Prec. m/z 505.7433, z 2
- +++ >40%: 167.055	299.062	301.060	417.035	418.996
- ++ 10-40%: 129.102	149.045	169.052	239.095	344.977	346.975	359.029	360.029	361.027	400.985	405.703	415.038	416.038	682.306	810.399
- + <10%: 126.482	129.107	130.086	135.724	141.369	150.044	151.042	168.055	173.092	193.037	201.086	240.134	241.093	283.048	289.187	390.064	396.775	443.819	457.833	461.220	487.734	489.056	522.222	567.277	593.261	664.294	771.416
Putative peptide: AEKDYDAAK, 90%
Mods: none | Molecular formula: C43H67N11O17 | Error: +0.4 ppm | Matched intensity: 13% | Stretches of unproven order: A1-E2, Y5-D6, A7-K9
Peak labels: 129.102 [y1-H2O]; 130.086 [y1-NH3]; 173.092 [a2]; 201.086 [b2]; 289.187 [y3]; 405.703 [y7^2]; 461.220 [y8-H2O^2]; 567.277 [y5]; 664.294 [y6-H2O]; 682.306 [y6]; 810.399 [y7]

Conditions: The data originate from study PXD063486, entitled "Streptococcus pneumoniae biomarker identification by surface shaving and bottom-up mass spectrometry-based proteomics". Organism of origin: Streptococcus pneumoniae. Conditions of this sample: strain: CCUG 17113; material: intact cells (surface-shaved peptides); medium: Columbia agar with 5% horse blood; time: 18 h (stationary phase); extract: trypsin surface shaving; method: Orbitrap Fusion Lumos, DDA. Cleavage enzyme: trypsin.